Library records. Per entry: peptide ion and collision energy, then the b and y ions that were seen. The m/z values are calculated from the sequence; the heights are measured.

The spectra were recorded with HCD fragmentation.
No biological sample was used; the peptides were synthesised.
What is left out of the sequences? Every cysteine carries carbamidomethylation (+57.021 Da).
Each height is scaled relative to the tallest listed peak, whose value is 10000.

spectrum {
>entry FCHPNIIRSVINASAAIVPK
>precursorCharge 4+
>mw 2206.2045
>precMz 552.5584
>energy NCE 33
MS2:
147.113 1786 [y1]
244.166 10000 [y2]
264.181 183 [y5^2+]
308.106 846 [b2]
343.234 1935 [y3]
408.882 301 [b10^3+]
445.165 2888 [b3]
456.318 1080 [y4]
484.591 324 [b12^3+]
519.769 305 [b8^2+]
527.355 2529 [y5]
563.285 1289 [b9^2+]
598.392 2260 [y6]
612.819 3809 [b10^2+]
655.356 348 [b18^3+]
669.361 3076 [b11^2+]
685.424 1622 [y7]
726.382 5430 [b12^2+]
756.461 310 [y8]
761.901 1643 [b13^2+]
769.345 274 [b6]
805.417 1150 [b14^2+]
876.454 895 [b16^2+]
1224.631 216 [b10]
}

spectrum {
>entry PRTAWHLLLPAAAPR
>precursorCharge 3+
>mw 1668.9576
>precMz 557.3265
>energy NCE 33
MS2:
175.119 262 [y1]
254.161 100 [b2]
272.172 242 [y2]
291.672 1711 [y6^2+]
306.666 33 [b5^2+]
343.209 157 [y3]
348.214 135 [y7^2+]
375.196 8428 [b6^2+]
414.246 739 [y4]
426.246 160 [b4]
431.738 7695 [b7^2+]
485.283 934 [y5]
488.280 3298 [b8^2+]
529.827 63 [y10^2+]
544.822 625 [b9^2+]
582.336 10000 [y6]
612.325 798 [b5]
628.867 81 [b11^2+]
658.385 122 [y12^2+]
664.385 35 [b12^2+]
695.420 2102 [y7]
749.384 1705 [b6]
808.504 1947 [y8]
862.468 259 [b7]
921.588 542 [y9]
975.552 273 [b8]
1088.636 321 [b9]
}

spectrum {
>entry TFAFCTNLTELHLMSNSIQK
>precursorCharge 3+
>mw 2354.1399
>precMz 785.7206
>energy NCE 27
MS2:
147.113 499 [y1]
249.123 7817 [b2]
275.171 725 [y2]
320.160 5708 [b3]
388.255 279 [y3]
467.229 446 [b4]
475.287 363 [y4]
529.277 493 [y9^2+]
585.819 577 [y10^2+]
650.340 386 [y11^2+]
676.362 712 [y6]
700.864 644 [y12^2+]
718.337 310 [b12^2+]
757.406 547 [y13^2+]
807.403 1102 [y7]
814.427 1617 [y14^2+]
864.951 4668 [y15^2+]
920.487 1290 [y8]
944.966 7129 [y16^2+]
1018.501 6553 [y17^2+]
1054.019 10000 [y18^2+]
1057.546 1398 [y9]
1127.553 292 [y19^2+]
1170.630 743 [y10]
1299.673 563 [y11]
1400.720 872 [y12]
1513.804 369 [y13]
}

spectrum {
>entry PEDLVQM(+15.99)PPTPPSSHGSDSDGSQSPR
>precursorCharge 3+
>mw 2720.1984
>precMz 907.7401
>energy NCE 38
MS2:
175.119 1694 [y1]
227.103 2983 [b2]
272.172 1135 [y2]
342.130 10000 [b3]
455.214 4128 [b4]
554.282 657 [b5]
631.316 3667 [y6]
682.341 737 [b6]
750.819 753 [y15^2+]
799.346 5449 [y16^2+]
833.375 2136 [y8]
946.922 1676 [y19^2+]
1035.434 738 [y10]
1092.455 2681 [y11]
1190.545 1785 [y23^2+]
1500.631 1257 [y15]
1597.684 1044 [y16]
}

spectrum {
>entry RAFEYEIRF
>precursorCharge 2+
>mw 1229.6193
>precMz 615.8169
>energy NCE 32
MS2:
166.086 1046 [y1]
228.146 363 [b2]
252.632 41 [b4^2+]
322.187 602 [y2]
334.164 75 [b5^2+]
364.192 286 [y5^2+]
375.214 365 [b3]
398.685 229 [b6^2+]
435.271 10000 [y3]
455.227 32 [b7^2+]
502.248 27 [y7^2+]
504.257 3081 [b4]
533.277 4275 [b8^2+]
564.314 265 [y4]
667.320 1415 [b5]
727.377 1276 [y5]
796.362 7124 [b6]
856.420 646 [y6]
909.446 1204 [b7]
1003.488 997 [y7]
1074.526 1437 [y8]
}

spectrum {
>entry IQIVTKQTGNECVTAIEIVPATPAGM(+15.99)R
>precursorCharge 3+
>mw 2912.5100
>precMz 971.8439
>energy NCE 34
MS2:
175.119 980 [y1]
242.150 5972 [b2]
355.234 3372 [b3]
408.705 765 [y8^2+]
454.302 1058 [b4]
547.266 1334 [y5]
555.350 442 [b5]
606.833 568 [b11^2+]
648.313 649 [y6]
686.848 829 [b12^2+]
719.350 623 [y7]
786.906 813 [b14^2+]
811.504 469 [b7]
816.403 10000 [y8]
822.425 563 [b15^2+]
912.551 441 [b8]
915.472 2487 [y9]
972.979 460 [y18^2+]
1028.556 1423 [y10]
1157.598 1663 [y11]
1212.658 723 [b11]
1270.682 464 [y12]
1471.757 470 [b13]
}

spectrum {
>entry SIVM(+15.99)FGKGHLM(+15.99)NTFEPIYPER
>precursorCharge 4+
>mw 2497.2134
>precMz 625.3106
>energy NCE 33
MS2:
175.119 2041 [y1]
201.123 2455 [b2]
282.642 576 [y4^2+]
300.192 1072 [b3]
304.162 331 [y2]
387.711 2384 [y6^2+]
401.214 6255 [y3]
447.227 708 [b4]
483.572 312 [b13^3+]
487.250 193 [b9^2+]
543.792 139 [b10^2+]
554.936 162 [y13^3+]
564.278 10000 [y4]
576.290 142 [y9^2+]
594.296 449 [b5]
617.310 541 [b11^2+]
633.312 211 [y10^2+]
674.331 999 [b12^2+]
677.362 2323 [y5]
706.829 145 [y11^2+]
724.855 1338 [b13^2+]
774.414 6392 [y6]
779.412 104 [b7]
798.389 713 [b14^2+]
804.401 103 [y20^3+]
831.901 568 [y13^2+]
862.910 1355 [b15^2+]
903.457 731 [y7]
911.437 287 [b16^2+]
967.979 172 [b17^2+]
973.492 304 [b9]
1050.526 101 [y8]
1086.576 370 [b10]
1149.556 204 [y19^2+]
1233.612 140 [b11]
}

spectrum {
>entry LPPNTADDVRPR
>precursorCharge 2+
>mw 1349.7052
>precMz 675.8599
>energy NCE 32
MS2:
175.119 733 [y1]
211.144 863 [b2]
272.172 787 [y2]
522.265 353 [y9^2+]
527.341 2822 [y4]
570.791 3257 [y10^2+]
619.318 10000 [y11^2+]
642.368 1062 [y5]
824.378 729 [b8]
929.480 408 [y8]
1140.576 3362 [y10]
}

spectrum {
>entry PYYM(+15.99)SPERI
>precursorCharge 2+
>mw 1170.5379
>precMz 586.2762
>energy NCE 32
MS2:
132.102 389 [y1]
261.123 7441 [b2]
288.203 1008 [y2]
374.687 336 [y6^2+]
424.187 1873 [b3]
456.218 879 [y7^2+]
514.298 3223 [y4]
520.729 432 [b8^2+]
537.750 278 [y8^2+]
571.222 628 [b4]
601.330 6167 [y5]
658.254 339 [b5]
748.366 5044 [y6]
911.429 10000 [y7]
1074.492 4946 [y8]
}

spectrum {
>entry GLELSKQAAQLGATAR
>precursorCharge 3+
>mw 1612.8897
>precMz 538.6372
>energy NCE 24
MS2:
171.113 1991 [b2]
175.119 139 [y1]
209.624 17 [y4^2+]
238.135 38 [y5^2+]
246.156 197 [y2]
294.677 862 [y6^2+]
300.155 1639 [b3]
347.204 705 [y3]
358.706 568 [y7^2+]
378.716 129 [b7^2+]
394.225 193 [y8^2+]
413.239 569 [b4]
414.235 705 [b8^2+]
418.241 1381 [y4]
429.743 41 [y9^2+]
449.753 1154 [b9^2+]
475.262 10000 [y5]
493.773 60 [y10^2+]
500.271 442 [b5]
513.783 3018 [b10^2+]
557.820 765 [y11^2+]
570.325 1119 [b11^2+]
588.346 4102 [y6]
598.835 364 [b12^2+]
601.336 3071 [y12^2+]
628.366 98 [b6]
634.354 64 [b13^2+]
657.878 3037 [y13^2+]
684.878 33 [b14^2+]
716.405 1636 [y7]
722.399 3369 [y14^2+]
756.425 257 [b7]
787.442 269 [y8]
827.462 668 [b8]
858.479 161 [y9]
898.499 1115 [b9]
986.538 129 [y10]
1026.558 1432 [b10]
1139.642 16 [b11]
}

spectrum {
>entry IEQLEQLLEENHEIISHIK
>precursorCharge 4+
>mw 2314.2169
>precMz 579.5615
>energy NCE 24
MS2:
147.113 156 [y1]
243.134 1263 [b2]
260.197 193 [y2]
299.190 56 [y5^2+]
371.193 2854 [b3]
397.256 129 [y3]
420.253 36 [y7^2+]
450.233 91 [y11^3+]
484.277 1628 [b4]
487.928 1150 [y12^3+]
488.782 179 [y8^2+]
525.623 394 [y13^3+]
545.804 511 [y9^2+]
568.309 388 [y14^3+]
597.372 397 [y5]
610.325 1604 [y10^2+]
611.323 490 [y15^3+]
613.319 1578 [b5]
649.018 178 [y16^3+]
674.846 8818 [y11^2+]
691.704 289 [y17^3+]
710.456 319 [y6]
731.388 10000 [y12^2+]
734.718 94 [y18^3+]
741.378 3472 [b6]
787.930 3958 [y13^2+]
803.391 100 [b13^2+]
839.499 139 [y7]
851.960 853 [y14^2+]
854.462 1814 [b7]
916.475 267 [b15^2+]
916.481 267 [y15^2+]
967.546 88 [b8]
973.023 123 [y16^2+]
976.557 95 [y8]
}

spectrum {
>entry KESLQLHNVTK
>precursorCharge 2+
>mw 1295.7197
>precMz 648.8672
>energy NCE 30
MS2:
147.113 5057 [y1]
248.160 6737 [y2]
258.145 1139 [b2]
347.229 916 [y3]
461.272 3486 [y4]
475.756 5359 [b8^2+]
520.298 2988 [y9^2+]
525.291 3904 [b9^2+]
575.814 5373 [b10^2+]
584.820 1176 [y10^2+]
598.331 3892 [y5]
699.404 1431 [b6]
711.415 4409 [y6]
836.462 3266 [b7]
839.473 3744 [y7]
1039.589 10000 [y9]
1049.574 4971 [b9]
1150.621 1455 [b10]
1168.632 4632 [y10]
}